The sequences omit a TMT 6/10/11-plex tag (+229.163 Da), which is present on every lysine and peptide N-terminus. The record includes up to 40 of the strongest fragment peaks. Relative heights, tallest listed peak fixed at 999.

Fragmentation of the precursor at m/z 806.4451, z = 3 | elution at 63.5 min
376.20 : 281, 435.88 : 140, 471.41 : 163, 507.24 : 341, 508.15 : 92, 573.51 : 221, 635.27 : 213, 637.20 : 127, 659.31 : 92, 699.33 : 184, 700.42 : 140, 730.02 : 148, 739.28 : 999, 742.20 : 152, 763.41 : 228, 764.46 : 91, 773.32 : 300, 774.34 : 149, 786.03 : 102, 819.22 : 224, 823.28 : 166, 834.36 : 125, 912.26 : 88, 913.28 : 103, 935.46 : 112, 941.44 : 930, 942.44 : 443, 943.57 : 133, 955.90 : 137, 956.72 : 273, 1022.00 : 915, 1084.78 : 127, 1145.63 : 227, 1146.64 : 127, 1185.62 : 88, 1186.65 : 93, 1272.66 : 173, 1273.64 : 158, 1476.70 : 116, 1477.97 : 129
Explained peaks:
376.20	y1
507.24	y2
635.27	y3
763.41	y4
834.36	y5
935.46	y6
1145.63	y8
573.51	y8(2+)
1476.70	y11
739.28	y11(2+)
823.28	y13(2+)
659.31	b4
773.32	b5
435.88	b6(2+)
941.44	b7
471.41	b7(2+)
1185.62	b9
1272.66	b10
637.20	b10(2+)
742.20	b12(2+)
955.90	b16(2+)
1022.00	b17(2+)
730.02	y11-H2O(2+)
508.15	y2 13C
764.46	y4 13C
942.44	b7 13C
1146.64	y8 13C
1273.64	b10 13C
Peptide candidates: {"TQSLNPAPFSPLTAQQMK": 0.99}
Precursor mass error: -2.3 ppm
Matched intensity: 81%
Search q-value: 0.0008
Source protein: Afadin (AFDN, P55196)
Protein positions: 1446-1463
Protein's organism: Homo sapiens

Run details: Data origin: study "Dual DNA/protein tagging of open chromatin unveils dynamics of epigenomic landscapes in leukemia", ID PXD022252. The sample under study is from Homo sapiens. The sample: material: nuclear lysate; extract: streptavidin enrichment of biotin-tagged chromatin proteins. The enzyme used for digestion was trypsin. Instrument: LTQ Orbitrap, CID. Low-resolution MS/MS; allow 0.5 m/z on fragment masses.